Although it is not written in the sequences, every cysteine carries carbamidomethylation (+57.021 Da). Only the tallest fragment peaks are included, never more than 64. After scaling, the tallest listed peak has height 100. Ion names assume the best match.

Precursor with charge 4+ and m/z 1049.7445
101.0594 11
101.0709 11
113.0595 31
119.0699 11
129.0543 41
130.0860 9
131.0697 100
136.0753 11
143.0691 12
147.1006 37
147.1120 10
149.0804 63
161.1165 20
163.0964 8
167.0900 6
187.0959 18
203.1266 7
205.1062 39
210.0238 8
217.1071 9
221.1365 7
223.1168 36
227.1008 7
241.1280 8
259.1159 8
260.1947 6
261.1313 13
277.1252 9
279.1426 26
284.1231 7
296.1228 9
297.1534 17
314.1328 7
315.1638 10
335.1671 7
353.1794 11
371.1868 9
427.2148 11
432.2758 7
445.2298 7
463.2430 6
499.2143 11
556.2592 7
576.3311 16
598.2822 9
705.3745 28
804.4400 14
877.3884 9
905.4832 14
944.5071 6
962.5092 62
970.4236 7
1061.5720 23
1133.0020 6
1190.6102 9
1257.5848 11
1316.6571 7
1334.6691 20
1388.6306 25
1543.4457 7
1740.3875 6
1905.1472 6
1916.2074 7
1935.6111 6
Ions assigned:
147.1120: y1+
260.1947: y2+
432.2758: y4+
576.3311: y6+
705.3745: y7+
804.4400: y8+
905.4832: y9+
962.5092: y10+
1061.5720: y11+
1190.6102: y12+
1334.6691: y14+
1388.6306: b12+
1133.0020: b20++
130.0860: y1-NH3+
944.5071: y10-H2O+
1316.6571: y14-H2O+
284.1231: int. PEG
296.1228: int. PES-H2O
297.1534: int. SQV-H2O
314.1328: int. PES
315.1638: int. SQV
371.1868: int. EAVA
427.2148: int. PESL
499.2143: int. PEGSQ
556.2592: int. PESLE
598.2822: int. PEGSQV
101.0709: imm Q
136.0753: imm Y
Top hit: KSNHQEFEAVAM[+15.9949]PESLESAYPEGSQVGSEVGTVEGSTALK (90%)
Modifications: oxidation on M12 | Elemental formula: C178H279N47O68S | Matched intensity: 38% | Protein match: Transcription termination factor 1 (TTF1, Q15361) | Location: 338-377 | Stretches of unproven order: K1-M12, P13-Y20, P21-V26, G27-S28, G35-S36, T37-A38

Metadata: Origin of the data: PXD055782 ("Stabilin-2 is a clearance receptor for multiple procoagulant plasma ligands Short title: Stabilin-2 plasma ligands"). In terms of species, the sample is from Homo sapiens. Recorded for this sample: material: cultured cells incubated with human plasma; treatment: human plasma and biotin (TurboID proximity labeling); extract: streptavidin pull-down of biotinylated proteins. Digestion: trypsin. Precursors were fragmented using HCD; instrument: Q Exactive.